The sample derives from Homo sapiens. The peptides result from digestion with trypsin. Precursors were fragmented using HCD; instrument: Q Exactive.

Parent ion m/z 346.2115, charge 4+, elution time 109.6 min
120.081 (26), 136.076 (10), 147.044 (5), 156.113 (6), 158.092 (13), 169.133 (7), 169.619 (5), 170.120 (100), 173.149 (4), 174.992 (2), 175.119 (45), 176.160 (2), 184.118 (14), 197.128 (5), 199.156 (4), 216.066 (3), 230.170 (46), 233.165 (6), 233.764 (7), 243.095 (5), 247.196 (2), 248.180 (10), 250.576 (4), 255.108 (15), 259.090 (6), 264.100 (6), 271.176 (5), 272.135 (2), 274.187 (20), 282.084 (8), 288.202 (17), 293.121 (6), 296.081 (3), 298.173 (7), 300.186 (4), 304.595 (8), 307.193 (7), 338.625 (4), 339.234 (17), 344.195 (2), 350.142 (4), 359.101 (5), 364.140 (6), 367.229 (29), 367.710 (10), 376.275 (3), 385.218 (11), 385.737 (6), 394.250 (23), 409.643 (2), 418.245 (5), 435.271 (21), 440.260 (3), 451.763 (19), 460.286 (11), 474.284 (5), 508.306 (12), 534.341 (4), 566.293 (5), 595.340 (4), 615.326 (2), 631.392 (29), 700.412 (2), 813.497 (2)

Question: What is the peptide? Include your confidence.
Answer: (+229.16)-HLDRPVFLR
Match probability: 0.99

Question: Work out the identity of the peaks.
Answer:
120.081	imm F
158.092	y(1)-NH3
169.133	PV-CO internal
175.119	y(1)
184.118	b(1)^2+
197.128	PV internal
230.170	intact tag
271.176	y(2)-NH3
272.135	DR internal
288.202	y(2)
298.173	b(3)^2+
339.234	a(1)
344.195	PVF internal
367.229	b(1)
367.710	b(4)-NH3^2+
385.218	LDR internal
385.737	y(6)-NH3^2+
394.250	y(6)^2+
418.245	y(3)-NH3
435.271	y(3)
451.763	y(7)^2+
474.284	b(6)^2+
508.306	y(8)^2+
534.341	y(4)
595.340	b(3)
631.392	y(5)

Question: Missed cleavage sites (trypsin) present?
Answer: It has none.

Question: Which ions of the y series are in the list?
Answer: y1, y2, y3, y4, y5, y6, y7 and y8.